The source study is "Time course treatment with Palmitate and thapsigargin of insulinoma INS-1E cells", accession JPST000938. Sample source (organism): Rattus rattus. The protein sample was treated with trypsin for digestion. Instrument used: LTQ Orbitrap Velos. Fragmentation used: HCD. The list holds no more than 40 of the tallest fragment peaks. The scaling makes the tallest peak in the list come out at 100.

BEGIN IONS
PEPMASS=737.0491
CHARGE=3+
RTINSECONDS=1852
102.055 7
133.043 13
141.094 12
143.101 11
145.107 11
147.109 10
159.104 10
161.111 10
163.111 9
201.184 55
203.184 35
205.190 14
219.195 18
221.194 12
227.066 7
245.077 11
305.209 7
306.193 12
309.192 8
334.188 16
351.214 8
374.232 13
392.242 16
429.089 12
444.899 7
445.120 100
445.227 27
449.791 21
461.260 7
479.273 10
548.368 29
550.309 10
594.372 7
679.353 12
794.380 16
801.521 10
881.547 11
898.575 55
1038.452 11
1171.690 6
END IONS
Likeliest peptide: [iTRAQ8plex]-SSAEDEDC[Carbamidomethyl]LPPRPK[iTRAQ8plex] (very strong)
Modified residues: an iTRAQ 8-plex tag on the N-terminus, carbamidomethylation on C8 and an iTRAQ 8-plex tag on K14; Molecular formula: C79[13C]14H153N25[15N]2O32S; Monoisotopic mass: 2208.1306 Da; Matched intensity: 37%; Bonds covered: 9 of 13; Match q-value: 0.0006; From protein: La-related protein 7 (Larp7, Q5XI01); Location: 294-307; Observed mass: 2208.125 Da
Explained peaks: 898.575 -> y5, 548.368 -> y2, 449.791 -> y5^2, 392.242 -> b1, 794.380 -> b5, 133.043 -> imm. C(cam), 679.353 -> b4, 1038.452 -> b7, 881.547 -> y5-NH3, 550.309 -> b3, 801.521 -> y4, 479.273 -> b2, 351.214 -> internal PPR, 461.260 -> b2-H2O, 305.209 -> cleaved tag, 102.055 -> imm. E, 1171.690 -> y7